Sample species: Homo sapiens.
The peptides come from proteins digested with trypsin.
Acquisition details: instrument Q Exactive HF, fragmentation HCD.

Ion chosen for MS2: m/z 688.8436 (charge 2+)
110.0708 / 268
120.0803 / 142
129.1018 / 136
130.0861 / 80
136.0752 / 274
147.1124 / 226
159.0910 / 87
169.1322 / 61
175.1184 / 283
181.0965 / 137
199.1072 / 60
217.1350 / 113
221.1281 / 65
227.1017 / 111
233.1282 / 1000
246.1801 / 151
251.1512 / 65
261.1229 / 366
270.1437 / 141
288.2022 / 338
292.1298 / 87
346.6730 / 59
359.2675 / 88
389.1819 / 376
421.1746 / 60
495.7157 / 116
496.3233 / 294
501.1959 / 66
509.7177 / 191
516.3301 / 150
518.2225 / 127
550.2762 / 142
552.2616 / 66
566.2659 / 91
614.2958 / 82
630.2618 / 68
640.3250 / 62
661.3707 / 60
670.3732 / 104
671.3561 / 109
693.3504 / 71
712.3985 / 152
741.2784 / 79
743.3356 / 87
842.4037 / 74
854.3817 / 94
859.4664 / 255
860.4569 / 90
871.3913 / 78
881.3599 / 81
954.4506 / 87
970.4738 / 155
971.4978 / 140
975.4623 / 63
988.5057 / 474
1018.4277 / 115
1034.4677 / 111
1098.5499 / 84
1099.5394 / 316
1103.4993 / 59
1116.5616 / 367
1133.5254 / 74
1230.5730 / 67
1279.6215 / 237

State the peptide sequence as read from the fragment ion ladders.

Precursor record: m/z 688.8436 | charge 2+ | neutral mass 1375.673 Da.

y series (read from the C-terminus; start 19.018, water plus a proton):
y1 147.1124: +128.0946 = K
y2 246.1801: +99.0677 = V
y3 359.2675: +113.0874 = L/I
y4 496.3233: +137.0558 = H
y6 712.3985: +216.0752 = maybe C + L/I, or D + T, or E + S; order not shown
y7 859.4664: +147.0679 = F
y8 988.5057: +129.0393 = E
y9 1116.5616: +128.0559 = Q
y10 1279.6215: +163.0599 = Y
MH+ - last y ion: 97.06 = P

b series, reading in from the N-terminus, initial value a proton (1.007):
b2 261.1229: +260.1156 = maybe L/I + M(+15.99), or P + Y; order not shown
b3 389.1819: +128.0590 = Q
b4 518.2225: +129.0406 = E
b ion 881.3599: +363.1374 = an open gap
b ion 1018.4277: +137.0678 = H
b ion 1230.5730: +212.1453 = maybe L/I + V; order not shown
Subtract the last b ion from the whole peptide (MH+, less water): 128.10 = K

Partial sequence: PYQEF[216.0752]HLVK. L is written for L/I.

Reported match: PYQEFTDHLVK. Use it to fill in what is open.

- TD: calculated 216.075, observed 216.0752
Its calculated mass is 1375.677 Da, and the precursor gives 1375.673.

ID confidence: 99%
Labelled peaks: a2 at 233.1282, y8 at 988.5057, b3 at 389.1819, y9 at 1116.5616, b2 at 261.1229, y9-17 at 1099.5394, y4 at 496.3233, immonium Y at 136.0752, immonium H at 110.0708, y7 at 859.4664, y10 at 1279.6215, y1 at 147.1124, b8^2 at 509.7177, y6 at 712.3985, y2 at 246.1801, y9-17^2 at 550.2762, immonium F at 120.0803, y8-17 at 971.4978, y1-18 at 129.1018, b4 at 518.2225, b8 at 1018.4277, b9^2 at 566.2659, y3 at 359.2675, internal-YQ at 292.1298, y9-18 at 1098.5499, b7 at 881.3599, y1-17 at 130.0861, b10 at 1230.5730, b4-17 at 501.1959, internal-HL at 251.1512, y10^2 at 640.3250